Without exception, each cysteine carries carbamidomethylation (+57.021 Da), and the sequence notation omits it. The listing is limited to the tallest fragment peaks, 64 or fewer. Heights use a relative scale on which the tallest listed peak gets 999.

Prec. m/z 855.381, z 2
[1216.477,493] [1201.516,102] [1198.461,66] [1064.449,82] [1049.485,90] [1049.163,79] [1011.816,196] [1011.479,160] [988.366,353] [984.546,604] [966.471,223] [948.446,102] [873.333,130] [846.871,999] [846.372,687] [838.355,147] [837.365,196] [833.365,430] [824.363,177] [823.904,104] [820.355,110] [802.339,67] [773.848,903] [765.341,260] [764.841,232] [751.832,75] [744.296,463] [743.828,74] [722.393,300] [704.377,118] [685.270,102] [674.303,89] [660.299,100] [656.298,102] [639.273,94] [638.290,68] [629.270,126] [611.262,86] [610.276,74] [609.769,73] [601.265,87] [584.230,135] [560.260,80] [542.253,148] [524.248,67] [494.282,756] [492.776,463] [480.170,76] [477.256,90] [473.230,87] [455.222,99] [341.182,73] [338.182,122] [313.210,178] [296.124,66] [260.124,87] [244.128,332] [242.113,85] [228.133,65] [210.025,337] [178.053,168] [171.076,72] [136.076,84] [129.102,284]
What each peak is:
* 136.076 = imm. Y
* 171.076 = b2-H2O
* 242.113 = b3-H2O
* 260.124 = b3
* 313.210 = internal-RR
* 338.182 = y2
* 477.256 = y3-NH3
* 494.282 = y3
* 601.265 = y9-NH3^2
* 611.262 = b6-H2O
* 629.270 = b6
* 660.299 = y10^2
* 704.377 = y5-H2O
* 722.393 = y5
* 744.296 = b7
* 764.841 = b13^2
* 765.341 = b13^2+i
* 846.372 = precursor-H2O^2
* 846.871 = precursor-NH3^2
* 873.333 = b8
* 948.446 = y7-H2O
* 988.366 = b9
* 1198.461 = b11-H2O
* 1201.516 = y9-NH3
* 1216.477 = b11
Likeliest peptide: TSAMTHDEDLDRRY (99%)
Mods: none
Elemental formula: C69H108N22O27S
Calculated mass: 1708.7475 Da
Bonds covered: 9 of 13
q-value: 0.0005
Precursor neutral mass: 1708.747 Da

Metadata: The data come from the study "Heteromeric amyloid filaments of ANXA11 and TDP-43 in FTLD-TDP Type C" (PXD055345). The sample originates from Homo sapiens. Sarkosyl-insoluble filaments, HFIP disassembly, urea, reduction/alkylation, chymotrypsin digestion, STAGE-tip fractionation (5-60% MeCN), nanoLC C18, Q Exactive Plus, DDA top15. The proteins had been digested by chymotrypsin. Instrument: Q Exactive Plus (fragmentation by HCD).